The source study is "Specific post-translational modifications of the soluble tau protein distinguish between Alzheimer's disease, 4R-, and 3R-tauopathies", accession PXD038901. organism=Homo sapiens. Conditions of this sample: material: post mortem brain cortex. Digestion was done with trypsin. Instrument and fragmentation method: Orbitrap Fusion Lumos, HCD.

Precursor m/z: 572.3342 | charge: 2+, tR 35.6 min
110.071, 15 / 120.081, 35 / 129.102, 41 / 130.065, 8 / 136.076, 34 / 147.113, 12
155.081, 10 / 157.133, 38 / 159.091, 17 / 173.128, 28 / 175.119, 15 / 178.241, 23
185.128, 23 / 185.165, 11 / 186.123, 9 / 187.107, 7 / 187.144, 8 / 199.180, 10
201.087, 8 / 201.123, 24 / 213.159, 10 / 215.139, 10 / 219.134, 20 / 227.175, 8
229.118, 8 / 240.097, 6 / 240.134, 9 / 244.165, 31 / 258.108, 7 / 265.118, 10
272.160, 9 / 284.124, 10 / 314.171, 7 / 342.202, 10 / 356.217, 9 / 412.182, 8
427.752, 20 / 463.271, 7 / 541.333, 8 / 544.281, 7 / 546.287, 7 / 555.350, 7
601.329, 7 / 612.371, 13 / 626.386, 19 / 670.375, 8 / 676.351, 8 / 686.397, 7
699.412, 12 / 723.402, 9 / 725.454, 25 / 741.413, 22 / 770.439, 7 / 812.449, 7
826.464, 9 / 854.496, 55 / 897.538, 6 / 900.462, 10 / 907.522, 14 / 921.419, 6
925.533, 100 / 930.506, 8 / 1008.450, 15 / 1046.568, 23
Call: AIEKLAVEALS, confident
PTMs: none
Elemental formula: C51H90N12O17
Theoretical neutral mass: 1142.6547 Da
Precursor mass error: -0.7 ppm
Bond coverage: 7 of 10
Observed mass: 1142.654 Da
Cleavage: one end was not made by the enzyme
Residues the ladder does not order: A1-I2, K4-L5, L10-S11
Peak assignments:
mz,ion
219.134,y2 +LS
185.128,b2 +AI
314.171,b3 +E
555.350,b5 +KL
626.386,b6 +A
725.454,b7 +V
854.496,b8 +E
427.752,b8++
925.533,b9 +A
463.271,b9++
201.123,y2-H2O
272.160,y3-H2O
907.522,b9-H2O
157.133,a2
897.538,a9